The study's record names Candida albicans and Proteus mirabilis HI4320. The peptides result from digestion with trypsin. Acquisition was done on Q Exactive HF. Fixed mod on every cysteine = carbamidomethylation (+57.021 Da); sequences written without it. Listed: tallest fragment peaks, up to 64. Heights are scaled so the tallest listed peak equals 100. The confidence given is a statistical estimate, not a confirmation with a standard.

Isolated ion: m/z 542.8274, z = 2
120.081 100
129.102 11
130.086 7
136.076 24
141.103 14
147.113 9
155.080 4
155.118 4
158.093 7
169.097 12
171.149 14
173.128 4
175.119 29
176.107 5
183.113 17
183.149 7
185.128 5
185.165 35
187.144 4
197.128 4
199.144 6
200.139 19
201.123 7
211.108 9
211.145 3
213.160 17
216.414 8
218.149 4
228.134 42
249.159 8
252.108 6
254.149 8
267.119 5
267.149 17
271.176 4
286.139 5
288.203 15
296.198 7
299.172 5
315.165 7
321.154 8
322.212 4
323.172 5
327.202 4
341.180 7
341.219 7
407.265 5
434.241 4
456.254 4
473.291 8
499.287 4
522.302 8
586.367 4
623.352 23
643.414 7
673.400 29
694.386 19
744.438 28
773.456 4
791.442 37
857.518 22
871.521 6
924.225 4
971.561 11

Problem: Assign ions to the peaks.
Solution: 175.119 y1 +R | 586.367 y5 | 673.400 y6 +S | 744.438 y7 +A | 857.518 y8 +L | 971.561 y9 +N | 228.134 b2 +IN | 341.219 b3 +L | 499.287 b5 +AS | 158.093 y1-NH3 | 456.254 y4-NH3 | 211.108 b2-NH3 | 200.139 a2 | 299.172 int. NLA | 315.165 int. SLN

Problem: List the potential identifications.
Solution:
1) INLASLNIAR: very strong